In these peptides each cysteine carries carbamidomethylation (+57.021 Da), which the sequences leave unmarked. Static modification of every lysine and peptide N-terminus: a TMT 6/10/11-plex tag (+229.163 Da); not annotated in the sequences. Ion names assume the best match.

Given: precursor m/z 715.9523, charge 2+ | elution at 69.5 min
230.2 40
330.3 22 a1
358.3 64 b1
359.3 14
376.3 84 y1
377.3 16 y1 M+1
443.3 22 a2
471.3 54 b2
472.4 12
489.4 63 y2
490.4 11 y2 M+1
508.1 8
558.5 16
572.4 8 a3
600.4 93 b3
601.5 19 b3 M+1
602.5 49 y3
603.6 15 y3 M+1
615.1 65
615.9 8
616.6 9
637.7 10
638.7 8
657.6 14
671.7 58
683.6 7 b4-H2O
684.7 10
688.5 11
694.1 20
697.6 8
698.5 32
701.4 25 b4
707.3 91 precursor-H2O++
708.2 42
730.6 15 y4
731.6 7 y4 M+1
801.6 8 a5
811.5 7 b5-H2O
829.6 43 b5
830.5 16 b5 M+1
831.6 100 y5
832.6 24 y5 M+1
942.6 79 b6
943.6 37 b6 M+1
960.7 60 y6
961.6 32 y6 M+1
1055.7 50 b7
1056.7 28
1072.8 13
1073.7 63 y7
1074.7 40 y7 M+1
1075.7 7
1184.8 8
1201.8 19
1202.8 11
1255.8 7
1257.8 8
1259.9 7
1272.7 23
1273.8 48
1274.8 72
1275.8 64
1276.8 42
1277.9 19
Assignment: QIETQLLK 99%
PTMs: only the fixed ones | Molecular formula: C59[13C]8H117N13[15N]2O18 | Share of listed intensity explained: 62% | Bonds covered: 7 of 7 | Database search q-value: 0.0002 | Precursor neutral mass: 1429.890 Da | Order not shown by the fragments: none

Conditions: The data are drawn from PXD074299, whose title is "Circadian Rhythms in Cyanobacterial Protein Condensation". The analysed material came from Synechococcus elongatus PCC 7942 = FACHB-805. Protease: trypsin. Fragmentation: CID; instrument: Orbitrap Fusion Lumos. Expect fragment mass errors of up to 0.5 m/z.